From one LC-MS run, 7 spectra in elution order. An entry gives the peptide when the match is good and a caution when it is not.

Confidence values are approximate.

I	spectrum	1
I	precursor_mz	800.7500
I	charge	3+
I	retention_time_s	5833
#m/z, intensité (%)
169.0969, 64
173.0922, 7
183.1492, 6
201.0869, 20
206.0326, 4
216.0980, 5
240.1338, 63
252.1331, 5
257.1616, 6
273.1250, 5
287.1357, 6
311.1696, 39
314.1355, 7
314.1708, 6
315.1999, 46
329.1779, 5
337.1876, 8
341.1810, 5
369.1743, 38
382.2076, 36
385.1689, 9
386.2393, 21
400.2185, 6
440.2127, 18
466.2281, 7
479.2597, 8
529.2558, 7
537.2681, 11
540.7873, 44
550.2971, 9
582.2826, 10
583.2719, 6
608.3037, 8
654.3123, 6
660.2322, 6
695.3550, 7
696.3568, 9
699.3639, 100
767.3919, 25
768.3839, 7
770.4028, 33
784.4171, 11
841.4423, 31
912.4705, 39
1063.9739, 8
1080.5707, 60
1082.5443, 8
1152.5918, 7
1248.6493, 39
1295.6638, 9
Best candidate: AELNTALAPAAEPAPAAAAPSEAPAK (90%)
What each peak is: 169.10 is int(AP), 173.09 is a2, 201.09 is b2, 216.10 is int(NT), 240.13 is int(APA), 287.14 is int(NTA), 311.17 is int(APAA), 314.14 is int(PSE), 314.17 is b3, 315.20 is y3, 337.19 is int(PAPA), 341.18 is y7-H2O^2+, 369.17 is int(PAAE), 382.21 is int(PAAAA), 385.17 is int(APSE), 386.24 is y4, 400.22 is int(LNTA), 466.23 is int(PAAEP), 479.26 is int(PAPAAA), 529.26 is b5, 537.27 is int(PAAEPA), 540.79 is y12^2+, 582.28 is b6-H2O, 583.27 is b6-NH3, 696.36 is b7-NH3, 699.36 is y7, 767.39 is b8-NH3, 770.40 is y8, 784.42 is b8, 841.44 is y9, 912.47 is y10, 1080.57 is y12, 1152.59 is b12, 1248.65 is y14

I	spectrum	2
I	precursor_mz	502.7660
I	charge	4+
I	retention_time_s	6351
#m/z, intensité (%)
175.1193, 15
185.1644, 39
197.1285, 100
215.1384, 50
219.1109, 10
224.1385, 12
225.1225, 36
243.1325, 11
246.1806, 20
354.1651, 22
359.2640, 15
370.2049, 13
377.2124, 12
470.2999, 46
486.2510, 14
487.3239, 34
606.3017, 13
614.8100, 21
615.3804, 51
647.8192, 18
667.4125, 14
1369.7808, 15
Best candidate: EIELKDKFENM(+15.99)GAQLVK (90%)
What each peak is: 215.14 is a2, 225.12 is b2-H2O, 243.13 is b2, 246.18 is y2, 354.17 is b3-H2O, 359.26 is y3, 370.20 is int(GAQL), 470.30 is y4-NH3, 486.25 is int(ELKD), 487.32 is y4, 614.81 is b10-H2O^2+, 615.38 is y6

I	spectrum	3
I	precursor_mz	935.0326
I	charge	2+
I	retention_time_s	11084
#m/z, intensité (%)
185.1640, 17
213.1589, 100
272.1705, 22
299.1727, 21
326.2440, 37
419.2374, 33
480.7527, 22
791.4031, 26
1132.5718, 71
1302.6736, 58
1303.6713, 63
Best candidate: LVLLQGLGNAVVTGDFPR (90%)
What each peak is: 185.16 is a2, 213.16 is b2, 272.17 is y2, 299.17 is int(LQG), 326.24 is b3, 419.24 is y3, 791.40 is y7, 1132.57 is y11, 1302.67 is y13, 1303.67 is y13 iso1

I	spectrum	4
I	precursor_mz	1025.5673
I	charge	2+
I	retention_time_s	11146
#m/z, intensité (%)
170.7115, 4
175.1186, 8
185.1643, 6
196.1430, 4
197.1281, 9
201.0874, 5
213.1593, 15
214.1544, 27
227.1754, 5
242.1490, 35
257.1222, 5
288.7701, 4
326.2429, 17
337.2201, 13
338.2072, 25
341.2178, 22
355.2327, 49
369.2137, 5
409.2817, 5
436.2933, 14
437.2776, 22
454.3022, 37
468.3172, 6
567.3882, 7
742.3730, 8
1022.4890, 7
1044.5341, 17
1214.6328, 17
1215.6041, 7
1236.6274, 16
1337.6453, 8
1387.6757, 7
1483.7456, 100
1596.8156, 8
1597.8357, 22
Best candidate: QILVLPGDGIGPEIMAEAVK (90%)
What each peak is: 185.16 is int(LV-CO), 201.09 is int(AE), 213.16 is int(LV), 214.15 is a2, 227.18 is int(IL), 242.15 is b2, 326.24 is int(ILV), 337.22 is b3-H2O, 338.21 is b3-NH3, 355.23 is b3, 436.29 is b4-H2O, 437.28 is b4-NH3, 454.30 is b4, 567.39 is b5, 742.37 is y15^2+, 1044.53 is y10, 1214.63 is y12, 1483.75 is y15, 1596.82 is y16

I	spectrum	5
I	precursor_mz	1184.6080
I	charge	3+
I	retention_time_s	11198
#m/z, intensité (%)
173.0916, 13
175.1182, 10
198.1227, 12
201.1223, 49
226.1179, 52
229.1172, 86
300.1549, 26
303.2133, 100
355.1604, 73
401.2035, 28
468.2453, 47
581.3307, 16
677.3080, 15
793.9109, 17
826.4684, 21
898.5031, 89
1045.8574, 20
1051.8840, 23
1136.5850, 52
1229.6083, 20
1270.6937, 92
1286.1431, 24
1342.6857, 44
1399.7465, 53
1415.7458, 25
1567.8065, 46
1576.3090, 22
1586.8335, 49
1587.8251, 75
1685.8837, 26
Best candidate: VEATPQEILNWTDGQALVATGSPFQPVQVGDKR (90%)
What each peak is: 173.09 is int(AT), 175.12 is y1, 198.12 is int(PQ-CO), 201.12 is a2, 226.12 is int(PQ), 229.12 is b2, 300.15 is b3, 303.21 is y2, 355.16 is int(PQE), 401.20 is b4, 468.25 is int(PQEI), 581.33 is int(PQEIL), 793.91 is y15^2+, 898.50 is y8, 1270.69 is y11, 1286.14 is y24^2+, 1342.69 is y25^2+, 1567.81 is y29-NH3^2+, 1576.31 is y29^2+, 1586.83 is y15, 1587.83 is y15 iso1, 1685.88 is y16

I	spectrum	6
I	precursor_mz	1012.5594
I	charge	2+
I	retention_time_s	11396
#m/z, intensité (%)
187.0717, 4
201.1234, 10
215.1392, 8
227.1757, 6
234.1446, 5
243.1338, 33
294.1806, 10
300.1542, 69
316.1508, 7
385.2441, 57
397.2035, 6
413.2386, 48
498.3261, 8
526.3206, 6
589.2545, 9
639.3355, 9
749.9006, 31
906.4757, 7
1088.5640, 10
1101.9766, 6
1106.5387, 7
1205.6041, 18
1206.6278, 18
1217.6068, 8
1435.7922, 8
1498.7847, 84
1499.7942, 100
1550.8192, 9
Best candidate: LEGIIPALESSHALAEVFK (90%)
What each peak is: 187.07 is int(EG), 215.14 is a2, 227.18 is int(II), 243.13 is b2, 294.18 is y2, 300.15 is b3, 385.24 is a4, 413.24 is b4, 498.33 is a5, 526.32 is b5, 749.90 is y14^2+, 1088.56 is y10, 1217.61 is y11, 1498.78 is y14, 1499.79 is y14 iso1

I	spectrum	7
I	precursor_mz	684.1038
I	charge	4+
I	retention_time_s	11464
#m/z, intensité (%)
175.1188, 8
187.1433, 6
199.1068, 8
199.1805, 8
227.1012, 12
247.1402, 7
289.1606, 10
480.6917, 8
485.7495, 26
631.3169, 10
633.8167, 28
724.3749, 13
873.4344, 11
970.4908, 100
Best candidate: NPISFIHDVGAGGLSNALPELINDGGR (60%); else something else (40%)
What each peak is: 175.12 is y1, 199.11 is int(PE-CO), 227.10 is int(PE), 289.16 is y3, 485.75 is y9^2+, 631.32 is y6, 724.37 is b15-H2O^2+, 873.43 is y8, 970.49 is y9

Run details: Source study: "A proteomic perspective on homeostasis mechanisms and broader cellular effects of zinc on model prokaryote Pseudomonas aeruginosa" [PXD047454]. In terms of species, the sample is from Pseudomonas aeruginosa PAO1. The sample: material: cells; medium: M9 minimal medium; time: 16 h (mid-log phase). The protease here was trypsin. Data were collected on Q Exactive.